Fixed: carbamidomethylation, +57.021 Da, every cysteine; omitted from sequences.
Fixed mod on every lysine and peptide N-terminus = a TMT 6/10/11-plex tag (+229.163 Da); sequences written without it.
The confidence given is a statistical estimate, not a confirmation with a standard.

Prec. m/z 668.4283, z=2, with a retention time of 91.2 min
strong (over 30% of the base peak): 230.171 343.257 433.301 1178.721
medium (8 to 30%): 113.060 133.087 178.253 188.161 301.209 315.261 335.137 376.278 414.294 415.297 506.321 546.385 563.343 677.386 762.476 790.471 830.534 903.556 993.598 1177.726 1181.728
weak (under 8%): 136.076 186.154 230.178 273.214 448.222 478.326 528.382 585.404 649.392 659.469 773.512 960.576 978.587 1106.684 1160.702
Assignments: 136.076 imm. Y; 230.171 whole tag; 315.261 a1; 335.137 internal-YGN; 343.257 b1; 376.278 y1; 433.301 y2; 448.222 internal-YGNL; 478.326 a2; 506.321 b2; 546.385 y3; 563.343 b3; 649.392 a4; 659.469 y4; 677.386 b4; 762.476 a5; 773.512 y5; 790.471 b5; 830.534 y6; 903.556 b6; 960.576 b7; 993.598 y7
Candidate: IYGNLIGK (99%)
Mods: only the fixed ones
Elemental formula: C57[13C]8H108N12[15N]2O15
Calculated mass: 1334.8328 Da
Explained intensity: 69%
Cleavages seen: 7 of 7
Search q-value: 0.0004
Protein match: Uroporphyrinogen decarboxylase (URO-D) domain-containing protein (Dhaf_3885, B8FSB3)
Location: 160-167
Taxon: Desulfitobacterium hafniense
Observed mass: 1334.842 Da

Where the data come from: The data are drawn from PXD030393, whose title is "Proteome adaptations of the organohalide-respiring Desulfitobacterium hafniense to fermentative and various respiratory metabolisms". This one is from Desulfitobacterium hafniense DCB-2. Sample details: strain: DCB-2; material: cells; extract: OFF-Gel peptide fraction; fraction: 12. The enzyme used for digestion was trypsin. Fragmentation was carried out by HCD, with Orbitrap Fusion Lumos as the instrument.